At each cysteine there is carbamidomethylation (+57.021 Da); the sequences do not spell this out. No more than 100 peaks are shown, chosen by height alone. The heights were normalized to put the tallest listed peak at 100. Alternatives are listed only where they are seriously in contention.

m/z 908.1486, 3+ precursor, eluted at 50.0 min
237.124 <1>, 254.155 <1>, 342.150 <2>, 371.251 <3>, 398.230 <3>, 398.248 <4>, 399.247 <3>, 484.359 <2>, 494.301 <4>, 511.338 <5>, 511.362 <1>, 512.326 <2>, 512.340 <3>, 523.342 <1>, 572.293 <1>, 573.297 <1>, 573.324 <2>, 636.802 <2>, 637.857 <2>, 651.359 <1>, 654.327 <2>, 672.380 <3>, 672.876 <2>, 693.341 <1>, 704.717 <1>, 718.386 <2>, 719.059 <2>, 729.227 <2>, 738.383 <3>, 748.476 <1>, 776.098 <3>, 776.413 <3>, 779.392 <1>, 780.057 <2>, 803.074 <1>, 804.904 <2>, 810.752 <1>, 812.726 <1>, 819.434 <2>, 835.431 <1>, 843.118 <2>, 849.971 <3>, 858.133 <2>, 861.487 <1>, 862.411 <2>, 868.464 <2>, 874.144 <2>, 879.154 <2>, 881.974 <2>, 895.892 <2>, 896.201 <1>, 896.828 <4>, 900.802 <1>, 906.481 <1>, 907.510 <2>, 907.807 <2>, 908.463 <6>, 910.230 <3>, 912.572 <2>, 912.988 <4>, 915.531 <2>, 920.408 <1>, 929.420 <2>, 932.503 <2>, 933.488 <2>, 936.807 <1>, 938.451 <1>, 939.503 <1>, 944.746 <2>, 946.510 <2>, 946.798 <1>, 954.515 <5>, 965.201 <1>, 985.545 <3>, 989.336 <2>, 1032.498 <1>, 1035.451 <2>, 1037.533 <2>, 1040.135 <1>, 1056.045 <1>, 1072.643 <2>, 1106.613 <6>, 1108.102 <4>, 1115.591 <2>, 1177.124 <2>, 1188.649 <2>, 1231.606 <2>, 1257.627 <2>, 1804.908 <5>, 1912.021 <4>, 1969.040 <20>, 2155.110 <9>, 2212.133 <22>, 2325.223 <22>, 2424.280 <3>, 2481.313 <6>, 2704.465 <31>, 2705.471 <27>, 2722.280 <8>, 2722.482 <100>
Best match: QIGVIGWGSQGPAQAQNLRDSLVEAK
Certainty: 90%
Modified residues: none
Theoretical neutral mass: 2721.4198 Da
Precursor error: +1.5 ppm
From protein: Ketol-acid reductoisomerase, chloroplastic (At3g58610, Q05758)
Residues the ladder does not order: Q1-I2, Q10-Q14, A15-V23, E24-K26
Annotation: 2212.133 y_21, 2325.223 y_22, 1969.040 y_19, 2155.110 y_20, 2481.313 y_24, 511.338 b_5, 494.301 b_5-NH3, 912.988 y_17++, 1912.021 y_18, 398.248 b_4, 2424.280 y_23, 672.380 y_12++, 672.876 y_12++ isotope, 1188.649 b_23++

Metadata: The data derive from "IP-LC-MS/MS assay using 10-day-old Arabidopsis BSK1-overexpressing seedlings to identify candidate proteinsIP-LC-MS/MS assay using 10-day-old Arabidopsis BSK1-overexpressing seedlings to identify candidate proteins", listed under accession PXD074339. Biological source: Arabidopsis thaliana. Sample conditions: material: seedlings; time: 10 days; extract: anti-GFP immunoprecipitation. The enzyme used for digestion was trypsin. Fragmentation was carried out by CID, with timsTOF Pro as the instrument.